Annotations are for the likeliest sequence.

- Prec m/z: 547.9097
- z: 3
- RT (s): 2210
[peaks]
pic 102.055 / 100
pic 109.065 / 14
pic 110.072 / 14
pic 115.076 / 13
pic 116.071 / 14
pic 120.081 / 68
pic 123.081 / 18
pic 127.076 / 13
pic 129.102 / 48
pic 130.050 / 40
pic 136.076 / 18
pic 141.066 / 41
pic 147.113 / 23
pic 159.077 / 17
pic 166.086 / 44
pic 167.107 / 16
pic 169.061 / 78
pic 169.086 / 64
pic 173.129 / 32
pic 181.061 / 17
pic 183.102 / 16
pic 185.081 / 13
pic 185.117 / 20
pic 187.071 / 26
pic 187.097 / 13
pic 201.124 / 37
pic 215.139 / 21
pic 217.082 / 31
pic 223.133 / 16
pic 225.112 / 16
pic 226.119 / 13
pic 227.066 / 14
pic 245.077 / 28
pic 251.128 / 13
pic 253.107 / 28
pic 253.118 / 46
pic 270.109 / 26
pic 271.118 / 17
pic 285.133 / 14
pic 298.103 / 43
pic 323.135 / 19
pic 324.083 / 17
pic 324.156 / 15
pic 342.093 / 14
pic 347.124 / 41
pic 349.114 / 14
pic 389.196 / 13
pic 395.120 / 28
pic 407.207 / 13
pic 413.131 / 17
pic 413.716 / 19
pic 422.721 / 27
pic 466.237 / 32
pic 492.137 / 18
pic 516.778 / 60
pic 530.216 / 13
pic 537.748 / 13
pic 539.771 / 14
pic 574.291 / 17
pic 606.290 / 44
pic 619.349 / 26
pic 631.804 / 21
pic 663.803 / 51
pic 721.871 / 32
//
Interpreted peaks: 166.086 = y1 +F, 253.118 = y2 +S, 606.290 = y10^2, 663.803 = y11^2 +D, 187.071 = b2 +EG, 539.771 = y9-H2O^2, 574.291 = y10-CH4SO^2, 631.804 = y11-CH4SO^2, 169.061 = b2-H2O, 298.103 = b3-H2O, 413.131 = b4-H2O, 102.055 = a1, 159.077 = a2, 120.081 = imm F
Putative peptide: EGEDDPDRSM[Oxidation]KLSF (0.90)
Elemental formula: C67H104N18O28S | Calculated mass: 1640.6988 Da | Precursor mass error: +5.1 ppm | Matched intensity: 34% | Cleavages seen: 5 of 13 | Protein's organism: Mus musculus

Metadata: The sample material stems from Mus musculus. The sample: material: brain; strain: C57BL/KS; genotype: Lepr db/+; health: lean control; time: age 15 weeks. The peptides were not produced by a protease digestion step. Frag. method: HCD.